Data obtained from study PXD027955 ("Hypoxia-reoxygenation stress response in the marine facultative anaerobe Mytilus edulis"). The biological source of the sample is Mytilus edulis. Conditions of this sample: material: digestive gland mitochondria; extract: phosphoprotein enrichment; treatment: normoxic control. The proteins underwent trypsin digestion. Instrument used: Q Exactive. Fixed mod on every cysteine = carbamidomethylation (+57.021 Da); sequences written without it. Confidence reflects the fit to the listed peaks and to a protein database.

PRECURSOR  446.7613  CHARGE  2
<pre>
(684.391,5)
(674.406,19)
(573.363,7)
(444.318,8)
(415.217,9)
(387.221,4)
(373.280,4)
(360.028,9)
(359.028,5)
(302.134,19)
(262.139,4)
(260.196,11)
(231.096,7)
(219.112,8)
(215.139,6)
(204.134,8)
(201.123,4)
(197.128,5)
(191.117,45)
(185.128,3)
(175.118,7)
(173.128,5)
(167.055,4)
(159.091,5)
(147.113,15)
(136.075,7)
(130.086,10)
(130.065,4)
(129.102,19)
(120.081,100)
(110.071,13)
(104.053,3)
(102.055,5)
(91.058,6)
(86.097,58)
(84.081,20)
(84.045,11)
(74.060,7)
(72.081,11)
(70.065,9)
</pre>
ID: AFTEALLK
Posterior probability: 99%
Chemical formula: C42H69N9O12; Precursor mass error: +1.7 ppm; Explained intensity: 76%; Cleavages seen: 6 of 7; Observed mass: 891.508 Da; Order not fixed by the main ion series: A1-F2
Annotated peaks: 147.113 = y1; 260.196 = y2; 373.280 = y3; 444.318 = y4; 573.363 = y5; 674.406 = y6; 219.112 = b2; 129.102 = y1-H2O; 130.086 = y1-NH3; 191.117 = a2; 185.128 = AL internal; 231.096 = TE internal; 302.134 = TEA internal; 415.217 = TEAL internal; 74.060 = T immonium; 84.045 = E-H2O immonium; 84.081 = K-NH3 immonium; 86.097 = L/I immonium; 102.055 = E immonium; 120.081 = F immonium